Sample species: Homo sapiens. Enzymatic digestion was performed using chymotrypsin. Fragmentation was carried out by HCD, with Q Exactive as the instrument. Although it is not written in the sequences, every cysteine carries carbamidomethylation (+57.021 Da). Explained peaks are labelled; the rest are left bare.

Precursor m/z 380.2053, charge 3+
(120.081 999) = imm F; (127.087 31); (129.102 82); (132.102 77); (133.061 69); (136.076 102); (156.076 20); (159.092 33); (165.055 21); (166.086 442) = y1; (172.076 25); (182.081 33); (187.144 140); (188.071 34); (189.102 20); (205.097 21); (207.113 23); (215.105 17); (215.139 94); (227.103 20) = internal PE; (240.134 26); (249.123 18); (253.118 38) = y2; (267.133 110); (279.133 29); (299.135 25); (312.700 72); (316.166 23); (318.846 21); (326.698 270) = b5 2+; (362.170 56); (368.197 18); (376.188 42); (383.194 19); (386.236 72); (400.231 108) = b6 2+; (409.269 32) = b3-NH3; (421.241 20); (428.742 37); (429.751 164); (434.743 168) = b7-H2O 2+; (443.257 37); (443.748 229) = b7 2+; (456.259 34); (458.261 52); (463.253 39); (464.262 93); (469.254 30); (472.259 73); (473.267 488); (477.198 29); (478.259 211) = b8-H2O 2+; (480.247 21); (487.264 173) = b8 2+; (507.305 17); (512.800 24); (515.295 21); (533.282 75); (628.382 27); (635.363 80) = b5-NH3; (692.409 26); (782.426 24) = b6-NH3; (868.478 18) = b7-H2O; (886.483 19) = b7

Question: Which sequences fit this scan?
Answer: RRIPEFSSF
Reliability: 99%
Alternative assignments: none

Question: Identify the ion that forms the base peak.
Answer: m/z 120.081 is assigned as imm F, that is, the immonium ion of phenylalanine.

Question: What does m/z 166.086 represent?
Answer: m/z 166.086 represents y1, namely the last residue (F), charge 1+.